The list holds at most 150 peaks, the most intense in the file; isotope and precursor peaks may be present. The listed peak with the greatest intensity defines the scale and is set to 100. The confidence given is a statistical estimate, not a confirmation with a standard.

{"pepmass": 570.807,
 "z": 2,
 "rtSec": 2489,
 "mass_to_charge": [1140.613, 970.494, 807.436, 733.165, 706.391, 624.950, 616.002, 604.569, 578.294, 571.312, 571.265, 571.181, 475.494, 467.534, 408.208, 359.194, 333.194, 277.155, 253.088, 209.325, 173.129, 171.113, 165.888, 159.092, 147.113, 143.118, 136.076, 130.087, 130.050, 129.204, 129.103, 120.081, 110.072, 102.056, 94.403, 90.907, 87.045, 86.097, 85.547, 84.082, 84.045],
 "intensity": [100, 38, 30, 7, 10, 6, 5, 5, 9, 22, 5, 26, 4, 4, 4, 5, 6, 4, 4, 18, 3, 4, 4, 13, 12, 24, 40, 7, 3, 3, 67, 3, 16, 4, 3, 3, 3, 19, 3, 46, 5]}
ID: GLYTKGSTWK (prob. 0.99)
Modified residues: none | Chemical formula: C53H81N13O15 | Monoisotopic mass: 1139.5975 Da | Intensity explained: 71% | Cleavages seen: 6 of 9 | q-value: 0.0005 | Protein: Nicotinamide/nicotinic acid mononucleotide adenylyltransferase 3 (NMNAT3, Q96T66) | Taxon: Homo sapiens | Order taken from the database: G1-L2, G6-T8
Marked peaks:
mz,ion
84.082,imm. K-NH3
86.097,imm. L/I
129.103,y1-H2O
130.087,y1-NH3
136.076,imm. Y
143.118,a2
147.113,y1
159.092,imm. W
171.113,b2
333.194,y2
578.294,y5
706.391,y6
807.436,y7
970.494,y8
1140.613,precursor

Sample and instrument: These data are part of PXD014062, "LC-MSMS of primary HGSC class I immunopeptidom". Sample species: Homo sapiens. Sample conditions: material: ovarian tumor tissue; clinical group: high-grade serous ovarian carcinoma; extract: MHC class I immunoprecipitated peptides (W6/32). The workflow contained no protease digestion step. Data were collected on Q Exactive HF.